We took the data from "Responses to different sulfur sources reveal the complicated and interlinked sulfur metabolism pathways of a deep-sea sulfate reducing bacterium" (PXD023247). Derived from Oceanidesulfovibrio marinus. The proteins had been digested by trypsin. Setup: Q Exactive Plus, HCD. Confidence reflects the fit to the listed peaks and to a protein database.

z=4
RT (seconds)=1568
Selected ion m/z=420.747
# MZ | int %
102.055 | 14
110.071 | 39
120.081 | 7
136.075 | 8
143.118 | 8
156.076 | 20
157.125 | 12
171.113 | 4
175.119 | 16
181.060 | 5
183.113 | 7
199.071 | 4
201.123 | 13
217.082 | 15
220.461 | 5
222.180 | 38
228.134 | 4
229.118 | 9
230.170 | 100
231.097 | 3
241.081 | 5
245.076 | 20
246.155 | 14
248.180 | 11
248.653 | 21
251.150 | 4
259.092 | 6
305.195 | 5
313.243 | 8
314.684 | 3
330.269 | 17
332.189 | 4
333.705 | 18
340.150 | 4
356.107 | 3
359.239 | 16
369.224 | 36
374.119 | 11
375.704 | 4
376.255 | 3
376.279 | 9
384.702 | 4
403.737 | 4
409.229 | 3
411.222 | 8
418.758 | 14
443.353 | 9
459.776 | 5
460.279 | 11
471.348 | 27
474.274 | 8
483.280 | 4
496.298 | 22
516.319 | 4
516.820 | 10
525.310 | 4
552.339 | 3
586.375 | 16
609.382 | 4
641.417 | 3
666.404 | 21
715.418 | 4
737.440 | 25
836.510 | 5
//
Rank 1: K[+229.1629]LDEEVAGLHLAR (firm)
Mods: a TMT 6/10/11-plex tag on K1 | Formula: C71[13C]4H127N20[15N]O22 | Theoretical neutral mass: 1678.9569 Da | Matched intensity: 73% | Source protein: Adenosylhomocysteinase (ahcY, A0A6P1ZNC1) | Species: Oceanidesulfovibrio marinus | Stretches of unproven order: K1-L2
Labelled peaks: 102.055 immonium E | 110.071 immonium H | 143.118 internal VA-28 | 171.113 internal VA | 175.119 y(1) | 201.123 internal LD-28 | 217.082 internal DE-28 | 228.134 internal VAG | 229.118 internal LD | 230.170 intact tag | 231.097 internal EE-28 | 241.081 internal EE-18 | 245.076 internal DE | 246.155 y(2) | 248.653 y(4)^2 | 251.150 internal LH | 259.092 internal EE | 305.195 y(5)^2 | 330.269 a(1) | 333.705 y(6)^2 | 356.107 internal DEE-18 | 359.239 y(3) | 369.224 y(7)^2 | 374.119 internal DEE | 418.758 y(8)^2 | 443.353 a(2) | 471.348 b(2) | 474.274 y(9)-18^2 | 483.280 y(9)^2 | 496.298 y(4) | 586.375 b(3) | 609.382 y(5) | 666.404 y(6) | 715.418 b(4) | 737.440 y(7) | 836.510 y(8)